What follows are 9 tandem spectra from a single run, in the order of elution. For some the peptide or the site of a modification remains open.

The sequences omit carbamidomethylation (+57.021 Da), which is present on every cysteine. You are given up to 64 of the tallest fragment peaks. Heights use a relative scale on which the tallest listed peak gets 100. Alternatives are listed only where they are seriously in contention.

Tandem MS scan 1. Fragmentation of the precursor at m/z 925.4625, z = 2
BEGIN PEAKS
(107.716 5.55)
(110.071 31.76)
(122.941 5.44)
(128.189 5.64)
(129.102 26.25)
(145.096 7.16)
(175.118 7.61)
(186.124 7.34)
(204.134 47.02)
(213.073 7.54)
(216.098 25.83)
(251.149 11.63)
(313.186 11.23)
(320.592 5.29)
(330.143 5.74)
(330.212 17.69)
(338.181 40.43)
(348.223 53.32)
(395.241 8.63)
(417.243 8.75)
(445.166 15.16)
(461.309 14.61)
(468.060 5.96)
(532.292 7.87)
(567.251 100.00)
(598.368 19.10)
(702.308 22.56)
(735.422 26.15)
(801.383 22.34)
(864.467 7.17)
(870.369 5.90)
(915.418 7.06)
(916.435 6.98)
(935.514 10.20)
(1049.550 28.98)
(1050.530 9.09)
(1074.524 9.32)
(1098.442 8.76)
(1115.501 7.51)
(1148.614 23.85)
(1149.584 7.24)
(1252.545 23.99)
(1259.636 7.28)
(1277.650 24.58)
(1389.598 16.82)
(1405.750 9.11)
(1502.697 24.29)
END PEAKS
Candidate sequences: no reliable match

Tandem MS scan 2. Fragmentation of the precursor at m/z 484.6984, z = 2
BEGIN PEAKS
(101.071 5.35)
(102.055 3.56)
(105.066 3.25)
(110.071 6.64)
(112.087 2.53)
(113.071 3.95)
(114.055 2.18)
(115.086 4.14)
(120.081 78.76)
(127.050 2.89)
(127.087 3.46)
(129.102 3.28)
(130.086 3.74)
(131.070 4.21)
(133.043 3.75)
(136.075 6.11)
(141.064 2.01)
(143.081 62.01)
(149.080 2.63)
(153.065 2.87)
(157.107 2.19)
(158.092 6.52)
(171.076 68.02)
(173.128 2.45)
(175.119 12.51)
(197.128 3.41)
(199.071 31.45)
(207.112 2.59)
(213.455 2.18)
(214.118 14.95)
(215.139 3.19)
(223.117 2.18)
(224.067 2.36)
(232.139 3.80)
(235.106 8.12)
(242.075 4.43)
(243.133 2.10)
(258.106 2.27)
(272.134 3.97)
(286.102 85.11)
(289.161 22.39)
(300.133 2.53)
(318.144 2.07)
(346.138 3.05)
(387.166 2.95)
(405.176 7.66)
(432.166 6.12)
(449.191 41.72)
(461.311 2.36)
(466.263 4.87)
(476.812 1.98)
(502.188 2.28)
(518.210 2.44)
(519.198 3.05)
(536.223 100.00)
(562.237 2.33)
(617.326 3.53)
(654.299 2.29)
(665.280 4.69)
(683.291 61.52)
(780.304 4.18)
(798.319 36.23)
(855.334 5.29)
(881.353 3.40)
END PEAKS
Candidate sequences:
1. [+26.0157]-SGDFSCGGR 85%
Fragment assignments: 112.087 imm(R-NH3), 114.055 b_1, 120.081 imm(F), 133.043 imm(C(cam)), 143.081 a_2, 153.065 b_2-H2O, 157.107 y_1-H2O, 158.092 y_1-NH3, 171.076 b_2, 175.119 y_1, 207.112 int. FS-CO, 232.139 y_2, 235.106 int. FS, 258.106 a_3, 272.134 y_3-NH3, 286.102 b_3, 289.161 y_3, 432.166 y_4-NH3, 449.191 y_4, 502.188 b_5-H2O, 518.210 y_5-H2O, 519.198 y_5-NH3, 536.223 y_5, 665.280 y_6-H2O, 683.291 y_6, 780.304 y_7-H2O, 798.319 y_7, 855.334 y_8

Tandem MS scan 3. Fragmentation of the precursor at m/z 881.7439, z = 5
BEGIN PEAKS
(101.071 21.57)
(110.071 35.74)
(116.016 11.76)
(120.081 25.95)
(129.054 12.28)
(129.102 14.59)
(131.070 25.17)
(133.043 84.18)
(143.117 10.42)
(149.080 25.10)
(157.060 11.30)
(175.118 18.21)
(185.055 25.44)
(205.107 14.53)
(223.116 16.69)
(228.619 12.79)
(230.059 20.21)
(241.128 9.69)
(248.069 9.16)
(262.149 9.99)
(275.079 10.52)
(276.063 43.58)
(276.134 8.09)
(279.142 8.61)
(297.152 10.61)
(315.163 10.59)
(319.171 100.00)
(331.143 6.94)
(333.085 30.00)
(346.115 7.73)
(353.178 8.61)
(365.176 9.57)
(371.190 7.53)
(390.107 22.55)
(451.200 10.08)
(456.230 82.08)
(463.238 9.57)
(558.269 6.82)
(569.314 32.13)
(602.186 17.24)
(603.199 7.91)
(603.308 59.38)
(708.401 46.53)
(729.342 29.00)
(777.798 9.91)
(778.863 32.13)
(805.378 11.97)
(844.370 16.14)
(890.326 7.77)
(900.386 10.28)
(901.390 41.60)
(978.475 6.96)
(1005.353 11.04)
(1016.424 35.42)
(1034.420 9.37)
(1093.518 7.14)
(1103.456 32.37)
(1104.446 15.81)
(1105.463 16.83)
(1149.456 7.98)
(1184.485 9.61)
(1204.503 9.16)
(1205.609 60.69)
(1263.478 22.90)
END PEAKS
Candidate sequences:
1. CDGGPDCKDKSDEENCAVATCRPDEFQCSDGN[+0.9840]CIHGSR 90%
Fragment assignments: 101.071 imm(Q), 110.071 imm(H), 120.081 imm(F), 133.043 a_1, 175.118 y_1, 228.619 y_4^2+, 248.069 a_2, 262.149 y_2, 275.079 int. NC, 276.063 b_2, 276.134 int. FQ, 319.171 y_3, 331.143 int. CAV, 333.085 b_3, 346.115 int. NCA, 365.176 y_6^2+, 390.107 b_4, 451.200 y_8^2+, 456.230 y_4, 569.314 y_5, 602.186 b_6, 729.342 y_6, 844.370 y_7, 901.390 y_8, 1016.424 y_9, 1103.456 y_10, 1184.485 y_20^2+, 1263.478 y_11

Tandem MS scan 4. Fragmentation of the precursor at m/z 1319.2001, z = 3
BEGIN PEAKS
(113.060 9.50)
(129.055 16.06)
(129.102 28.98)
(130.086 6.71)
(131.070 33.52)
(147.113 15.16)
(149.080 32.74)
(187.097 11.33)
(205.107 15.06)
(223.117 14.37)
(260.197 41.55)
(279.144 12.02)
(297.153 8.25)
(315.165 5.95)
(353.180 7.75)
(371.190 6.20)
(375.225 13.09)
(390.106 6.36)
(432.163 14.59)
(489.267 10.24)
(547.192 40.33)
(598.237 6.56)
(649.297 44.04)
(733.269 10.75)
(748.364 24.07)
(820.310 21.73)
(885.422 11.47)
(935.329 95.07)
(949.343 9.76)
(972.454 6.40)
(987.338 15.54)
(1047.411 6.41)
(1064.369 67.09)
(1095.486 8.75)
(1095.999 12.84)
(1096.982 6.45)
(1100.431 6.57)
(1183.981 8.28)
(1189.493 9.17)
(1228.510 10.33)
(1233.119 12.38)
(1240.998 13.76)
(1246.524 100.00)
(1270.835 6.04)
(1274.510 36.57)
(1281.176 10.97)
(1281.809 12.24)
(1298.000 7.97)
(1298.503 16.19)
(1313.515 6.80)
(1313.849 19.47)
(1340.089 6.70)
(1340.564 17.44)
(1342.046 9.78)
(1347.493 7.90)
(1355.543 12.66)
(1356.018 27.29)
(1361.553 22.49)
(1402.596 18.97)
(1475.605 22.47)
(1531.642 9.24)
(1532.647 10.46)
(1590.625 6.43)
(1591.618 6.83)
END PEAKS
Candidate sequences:
1. DCRDWSDEPIKECGTNECLDNN[+0.9840]GGCSHVCNDLK 98%
Fragment assignments: 129.102 y_1-H2O, 130.086 y_1-NH3, 147.113 y_1, 260.197 y_2, 375.225 y_3, 390.106 int. CND, 432.163 b_3, 489.267 y_4, 547.192 b_4, 649.297 y_5, 733.269 b_5, 748.364 y_6, 820.310 b_6, 885.422 y_7, 935.329 b_7, 972.454 y_8, 1064.369 b_8, 1189.493 y_10, 1228.510 y_11-H2O, 1240.998 b_20^2+, 1246.524 y_11, 1274.510 b_10, 1298.000 b_21^2+, 1298.503 b_21^2+ isotope, 1313.515 parent-NH3^3+, 1313.849 parent-NH3^3+ isotope, 1361.553 y_12, 1402.596 b_11, 1475.605 y_13, 1531.642 b_12, 1532.647 b_12 isotope, 1590.625 y_14, 1591.618 y_14 isotope

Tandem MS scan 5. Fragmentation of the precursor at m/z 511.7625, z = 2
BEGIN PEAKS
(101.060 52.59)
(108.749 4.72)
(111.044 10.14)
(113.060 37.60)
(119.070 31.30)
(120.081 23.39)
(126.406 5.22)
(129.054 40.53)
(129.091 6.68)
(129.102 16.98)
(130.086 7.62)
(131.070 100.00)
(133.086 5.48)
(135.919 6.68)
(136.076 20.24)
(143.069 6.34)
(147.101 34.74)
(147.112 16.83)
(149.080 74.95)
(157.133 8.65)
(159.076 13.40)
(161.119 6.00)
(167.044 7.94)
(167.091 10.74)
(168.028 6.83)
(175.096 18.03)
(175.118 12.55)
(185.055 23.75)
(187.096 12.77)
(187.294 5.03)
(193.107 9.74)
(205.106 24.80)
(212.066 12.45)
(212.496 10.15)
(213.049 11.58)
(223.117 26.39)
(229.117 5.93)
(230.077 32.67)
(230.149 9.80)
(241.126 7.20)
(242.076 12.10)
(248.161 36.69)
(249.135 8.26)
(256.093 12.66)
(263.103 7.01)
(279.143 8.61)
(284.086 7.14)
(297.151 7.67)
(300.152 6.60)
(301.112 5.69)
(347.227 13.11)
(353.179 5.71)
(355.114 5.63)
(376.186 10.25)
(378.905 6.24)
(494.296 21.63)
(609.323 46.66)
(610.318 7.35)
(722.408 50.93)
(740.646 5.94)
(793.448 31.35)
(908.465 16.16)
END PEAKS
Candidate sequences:
1. NN[+0.9840]ALDFVTK 75%
2. N[+0.9840]NALDFVTK 25%
Same sequence; the site is what is uncertain.
Fragment assignments for the first candidate: 120.081 imm(F), 129.102 y_1-H2O, 130.086 y_1-NH3, 147.112 y_1, 212.066 b_2-H2O, 213.049 b_2-NH3, 230.077 b_2, 230.149 y_2-H2O, 248.161 y_2, 284.086 b_3-NH3, 301.112 b_3, 347.227 y_3, 376.186 int. LDF, 494.296 y_4, 609.323 y_5, 722.408 y_6, 793.448 y_7, 908.465 y_8

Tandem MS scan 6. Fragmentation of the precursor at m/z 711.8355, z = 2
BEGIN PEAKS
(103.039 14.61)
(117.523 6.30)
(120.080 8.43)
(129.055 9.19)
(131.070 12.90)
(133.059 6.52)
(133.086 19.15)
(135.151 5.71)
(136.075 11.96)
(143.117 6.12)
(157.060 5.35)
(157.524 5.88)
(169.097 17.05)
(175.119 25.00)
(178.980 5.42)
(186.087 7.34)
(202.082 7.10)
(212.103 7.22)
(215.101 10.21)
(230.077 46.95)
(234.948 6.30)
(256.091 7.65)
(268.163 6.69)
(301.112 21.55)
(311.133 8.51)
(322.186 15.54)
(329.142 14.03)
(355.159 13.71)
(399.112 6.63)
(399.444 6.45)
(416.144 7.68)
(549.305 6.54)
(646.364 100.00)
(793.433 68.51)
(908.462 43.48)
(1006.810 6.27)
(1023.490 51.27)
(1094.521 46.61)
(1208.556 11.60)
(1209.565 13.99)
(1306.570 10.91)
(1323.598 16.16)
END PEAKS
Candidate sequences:
1. VN[+0.9840]NADDFPNLFR 95%
Fragment assignments: 120.080 imm(F), 175.119 y_1, 186.087 int. NA, 202.082 int. N[+0.9840]N-CO, 212.103 int. PN, 215.101 b_2, 230.077 int. N[+0.9840]N, 301.112 int. N[+0.9840]NA, 311.133 b_3-H2O, 322.186 y_2, 329.142 b_3, 549.305 y_4, 646.364 y_5, 793.433 y_6, 908.462 y_7, 1023.490 y_8, 1094.521 y_9, 1208.556 y_10, 1209.565 y_10 isotope, 1306.570 y_11-NH3, 1323.598 y_11

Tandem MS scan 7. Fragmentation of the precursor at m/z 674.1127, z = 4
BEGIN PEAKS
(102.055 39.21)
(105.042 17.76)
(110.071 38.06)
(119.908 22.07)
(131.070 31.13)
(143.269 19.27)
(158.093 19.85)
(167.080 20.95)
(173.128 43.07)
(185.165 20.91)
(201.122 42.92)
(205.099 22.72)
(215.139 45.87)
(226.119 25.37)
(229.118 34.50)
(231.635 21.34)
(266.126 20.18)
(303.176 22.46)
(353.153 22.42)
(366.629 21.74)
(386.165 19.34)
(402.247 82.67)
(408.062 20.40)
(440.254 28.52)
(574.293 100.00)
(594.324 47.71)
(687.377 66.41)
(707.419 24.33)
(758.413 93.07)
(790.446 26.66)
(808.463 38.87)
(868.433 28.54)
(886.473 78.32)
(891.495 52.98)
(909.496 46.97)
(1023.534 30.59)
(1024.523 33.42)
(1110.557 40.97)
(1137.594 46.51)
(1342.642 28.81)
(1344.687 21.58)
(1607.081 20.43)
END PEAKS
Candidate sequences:
1. LPGATPGLTTVEIVTMSHQALGDVAGR at M+2 95%
Fragment assignments: 102.055 imm(E), 110.071 imm(H), 158.093 y_1-NH3, 173.128 int. TV-CO, 201.122 int. TV, 215.139 int. LT, 226.119 int. PGA, 229.118 int. VE, 266.126 int. HQ, 303.176 y_3, 353.153 int. SHQ, 402.247 y_4, 440.254 b_5, 574.293 y_6, 594.324 b_7, 687.377 y_7, 707.419 b_8, 758.413 y_8, 790.446 b_9-H2O, 808.463 b_9, 886.473 y_9, 891.495 b_10-H2O, 909.496 b_10, 1023.534 y_10, 1110.557 y_11, 1137.594 b_12, 1342.642 y_13

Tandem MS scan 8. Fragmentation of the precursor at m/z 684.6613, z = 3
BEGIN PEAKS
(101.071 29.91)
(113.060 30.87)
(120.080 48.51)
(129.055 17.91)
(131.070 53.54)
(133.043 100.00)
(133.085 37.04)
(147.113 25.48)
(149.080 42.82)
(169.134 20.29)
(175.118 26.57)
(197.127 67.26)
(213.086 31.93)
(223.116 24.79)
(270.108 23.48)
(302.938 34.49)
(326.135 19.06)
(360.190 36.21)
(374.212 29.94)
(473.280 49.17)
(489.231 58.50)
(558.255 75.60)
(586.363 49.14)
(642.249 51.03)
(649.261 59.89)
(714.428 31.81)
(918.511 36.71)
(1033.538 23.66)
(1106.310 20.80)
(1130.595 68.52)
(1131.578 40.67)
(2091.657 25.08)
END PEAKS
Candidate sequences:
1. [+26.0157]-IGYECLCPDGFQLVAQR 90%
Fragment assignments: 101.071 imm(Q), 120.080 imm(F), 133.043 imm(C(cam)), 169.134 a_2, 175.118 y_1, 197.127 b_2, 213.086 int. PD, 270.108 int. PDG, 360.190 b_3, 374.212 y_3, 473.280 y_4, 489.231 b_4, 586.363 y_5, 649.261 b_5, 714.428 y_6, 918.511 y_8, 1033.538 y_9, 1130.595 y_10

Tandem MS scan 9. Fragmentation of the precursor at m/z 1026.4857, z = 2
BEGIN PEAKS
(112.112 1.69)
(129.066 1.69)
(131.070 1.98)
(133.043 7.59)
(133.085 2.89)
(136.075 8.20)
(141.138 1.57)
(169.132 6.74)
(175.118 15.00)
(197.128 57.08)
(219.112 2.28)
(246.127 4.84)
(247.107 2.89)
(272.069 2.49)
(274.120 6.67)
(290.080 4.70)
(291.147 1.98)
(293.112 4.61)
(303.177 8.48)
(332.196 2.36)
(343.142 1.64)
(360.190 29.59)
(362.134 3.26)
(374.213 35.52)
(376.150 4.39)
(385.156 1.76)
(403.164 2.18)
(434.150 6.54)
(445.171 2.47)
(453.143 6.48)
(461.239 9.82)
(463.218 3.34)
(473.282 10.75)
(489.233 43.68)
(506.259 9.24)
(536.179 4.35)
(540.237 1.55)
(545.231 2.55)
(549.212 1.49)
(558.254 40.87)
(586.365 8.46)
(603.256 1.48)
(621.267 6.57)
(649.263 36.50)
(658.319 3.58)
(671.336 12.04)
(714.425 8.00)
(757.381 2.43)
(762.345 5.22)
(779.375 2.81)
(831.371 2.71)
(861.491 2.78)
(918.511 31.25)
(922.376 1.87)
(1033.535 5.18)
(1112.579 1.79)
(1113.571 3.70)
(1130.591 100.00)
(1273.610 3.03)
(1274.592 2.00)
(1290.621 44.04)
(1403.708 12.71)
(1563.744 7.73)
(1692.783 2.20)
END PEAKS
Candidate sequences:
1. [+26.0157]-IGYECLCPDGFQLVAQR 90%
Fragment assignments: 112.112 a_1, 133.043 imm(C(cam)), 136.075 imm(Y), 169.132 a_2, 175.118 y_1, 197.128 b_2, 246.127 int. CL-CO, 272.069 int. EC-H2O, 274.120 int. CL, 290.080 int. EC, 293.112 int. YE, 303.177 y_2, 332.196 a_3, 360.190 b_3, 374.213 y_3, 385.156 int. ECL-H2O, 403.164 int. ECL, 434.150 int. CLC, 453.143 int. YEC, 461.239 a_4, 473.282 y_4, 489.233 b_4, 545.231 int. PDGFQ, 586.365 y_5, 621.267 a_5, 649.263 b_5, 658.319 int. PDGFQL, 714.425 y_6, 762.345 b_6, 861.491 y_7, 918.511 y_8, 922.376 b_7, 1033.535 y_9, 1112.579 y_10-H2O, 1113.571 y_10-NH3, 1130.591 y_10, 1290.621 y_11, 1403.708 y_12, 1563.744 y_13, 1692.783 y_14

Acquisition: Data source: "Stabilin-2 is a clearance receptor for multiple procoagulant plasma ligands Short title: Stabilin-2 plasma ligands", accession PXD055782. The material is from Homo sapiens. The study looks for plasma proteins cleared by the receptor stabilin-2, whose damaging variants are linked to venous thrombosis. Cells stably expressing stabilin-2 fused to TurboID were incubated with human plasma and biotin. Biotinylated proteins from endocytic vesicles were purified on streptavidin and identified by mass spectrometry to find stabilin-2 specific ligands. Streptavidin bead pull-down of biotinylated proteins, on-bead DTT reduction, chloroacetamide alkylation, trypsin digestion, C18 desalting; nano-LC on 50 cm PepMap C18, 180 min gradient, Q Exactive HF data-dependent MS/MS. Sample conditions: material: cultured cells incubated with human plasma; treatment: human plasma and biotin (TurboID proximity labeling); extract: streptavidin pull-down of biotinylated proteins. The enzyme used for digestion was trypsin. For these spectra the fragmentation method was HCD.